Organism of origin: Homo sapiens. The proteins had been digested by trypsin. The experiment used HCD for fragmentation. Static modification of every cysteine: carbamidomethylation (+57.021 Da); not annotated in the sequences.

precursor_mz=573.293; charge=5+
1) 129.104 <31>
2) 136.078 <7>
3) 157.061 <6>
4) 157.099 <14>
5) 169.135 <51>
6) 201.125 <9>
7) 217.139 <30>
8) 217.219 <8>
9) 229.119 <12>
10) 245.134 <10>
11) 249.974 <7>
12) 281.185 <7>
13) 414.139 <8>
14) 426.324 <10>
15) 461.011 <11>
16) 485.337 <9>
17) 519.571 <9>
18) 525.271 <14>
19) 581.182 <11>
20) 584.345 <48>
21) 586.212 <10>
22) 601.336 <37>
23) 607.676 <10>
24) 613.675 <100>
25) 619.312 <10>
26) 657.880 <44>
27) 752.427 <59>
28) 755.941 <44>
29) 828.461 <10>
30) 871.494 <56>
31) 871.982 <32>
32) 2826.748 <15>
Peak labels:
mz,ion
584.345,y5
601.336,y11++
657.880,y12++ +L
755.941,y14++ +PV
613.675,y18+++
245.134,b2 +LM
129.104,y1-H2O
217.139,a2
525.271,int(PSGSPV)
136.078,immonium Y
Putative peptide: LMSSSGTSDASPSGSPVLASYKPAPPKDK
Chance of being right: 0.90
Chemical formula: C123H200N32O44S; Calculated mass: 2861.4117 Da; Matched intensity: 49%; Protein's organism: Homo sapiens; Observed mass: 2861.429 Da